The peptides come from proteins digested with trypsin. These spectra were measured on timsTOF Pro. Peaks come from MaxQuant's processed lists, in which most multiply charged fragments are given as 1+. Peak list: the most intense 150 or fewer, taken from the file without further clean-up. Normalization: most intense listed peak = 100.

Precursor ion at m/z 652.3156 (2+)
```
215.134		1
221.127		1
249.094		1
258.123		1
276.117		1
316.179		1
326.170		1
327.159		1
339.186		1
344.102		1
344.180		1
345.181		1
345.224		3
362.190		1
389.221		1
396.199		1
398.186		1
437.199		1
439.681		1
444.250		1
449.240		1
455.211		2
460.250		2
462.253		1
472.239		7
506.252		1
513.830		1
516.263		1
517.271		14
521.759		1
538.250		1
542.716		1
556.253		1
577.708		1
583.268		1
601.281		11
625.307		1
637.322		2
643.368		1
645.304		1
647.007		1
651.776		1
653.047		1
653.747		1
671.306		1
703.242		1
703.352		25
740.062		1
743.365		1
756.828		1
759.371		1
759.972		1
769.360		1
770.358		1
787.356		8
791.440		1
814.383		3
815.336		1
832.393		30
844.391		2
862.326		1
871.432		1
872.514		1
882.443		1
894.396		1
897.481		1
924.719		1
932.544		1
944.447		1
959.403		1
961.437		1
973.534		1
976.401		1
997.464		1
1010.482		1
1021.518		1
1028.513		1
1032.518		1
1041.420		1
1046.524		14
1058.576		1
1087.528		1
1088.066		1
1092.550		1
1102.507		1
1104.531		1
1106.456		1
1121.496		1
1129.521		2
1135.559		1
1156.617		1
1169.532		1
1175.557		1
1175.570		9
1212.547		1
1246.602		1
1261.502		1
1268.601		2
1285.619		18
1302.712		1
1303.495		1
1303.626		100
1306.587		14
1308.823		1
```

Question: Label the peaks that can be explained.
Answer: internal-EK[hydroxyisobutyryl]-H2O 326.170, internal-EK[hydroxyisobutyryl] 344.180, y3 345.224, b4-NH3 455.211, y4 460.250, b4 472.239, y5 517.271, b10-H2O++ 556.253, b5-H2O 583.268, b5 601.281, y6 703.352, b6 787.356, y7-H2O 814.383, y7 832.393, b8 959.403, y8-H2O 1028.513, y8 1046.524, b10 1129.521, y9 1175.570, y10 1246.602, precursor 1303.626

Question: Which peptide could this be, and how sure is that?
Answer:
1) GAEK[hydroxyisobutyryl]EWGDGIR	probable

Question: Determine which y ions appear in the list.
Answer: y3, y4, y5, y6, y7, y8, y9 and y10.

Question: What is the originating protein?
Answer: Solute carrier family 12 member 6 (Slc12a6, Q924N4), residues 721 to 731; it is shared, with other genes numbering 5.

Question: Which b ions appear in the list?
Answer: b4, b5, b6, b8 and b10.